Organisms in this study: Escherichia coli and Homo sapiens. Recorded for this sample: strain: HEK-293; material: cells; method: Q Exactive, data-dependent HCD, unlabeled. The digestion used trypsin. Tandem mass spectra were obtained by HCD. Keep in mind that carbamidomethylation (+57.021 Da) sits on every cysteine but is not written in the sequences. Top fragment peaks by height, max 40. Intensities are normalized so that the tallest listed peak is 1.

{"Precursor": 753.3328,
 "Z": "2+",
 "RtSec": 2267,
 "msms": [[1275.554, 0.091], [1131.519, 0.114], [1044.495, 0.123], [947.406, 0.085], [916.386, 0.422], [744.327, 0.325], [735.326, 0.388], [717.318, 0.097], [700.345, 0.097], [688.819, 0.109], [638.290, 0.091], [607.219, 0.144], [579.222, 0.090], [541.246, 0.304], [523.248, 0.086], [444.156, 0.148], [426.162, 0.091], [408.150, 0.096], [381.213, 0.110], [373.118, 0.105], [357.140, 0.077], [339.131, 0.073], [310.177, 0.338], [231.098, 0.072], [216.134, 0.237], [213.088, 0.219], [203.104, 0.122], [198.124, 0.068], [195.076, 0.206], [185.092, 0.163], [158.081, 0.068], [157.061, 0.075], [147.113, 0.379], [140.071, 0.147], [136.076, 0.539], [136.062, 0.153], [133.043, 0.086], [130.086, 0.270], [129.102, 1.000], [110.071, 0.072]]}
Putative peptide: ETGSSKYPN[+0.9840]CAYK
Probability correct: 95%
PTMs: deamidation on N9 | Chemical formula: C64H96N16O24S | Precursor mass error: +0.4 ppm | Bonds covered: 9 of 12 | Source protein: Ribonuclease pancreatic (RNASE1, P61823) | Residues: 112-124 | Residues whose order the peaks leave open: G3-S4, Y7-N9
Peak labels: 129.102 y1-H2O, 136.076 immonium Y, 916.386 y7, 735.326 b7-H2O, 147.113 y1, 310.177 y2, 744.327 precursor-H2O^2+, 541.246 y4, 130.086 y1-NH3, 216.134 int(SK), 213.088 b2-H2O, 444.156 int(PN[+0.9840]CA), 607.219 int(PN[+0.9840]CAY), 1044.495 y8, 203.104 a2, 1131.519 y9, 381.213 y3, 688.819 y12^2+, 373.118 int(PN[+0.9840]C), 1275.554 y11, 638.290 y11^2+, 133.043 immonium C(cam), 947.406 b9-H2O, 357.140 b4-H2O, 231.098 b2, 198.124 int(SK-H2O)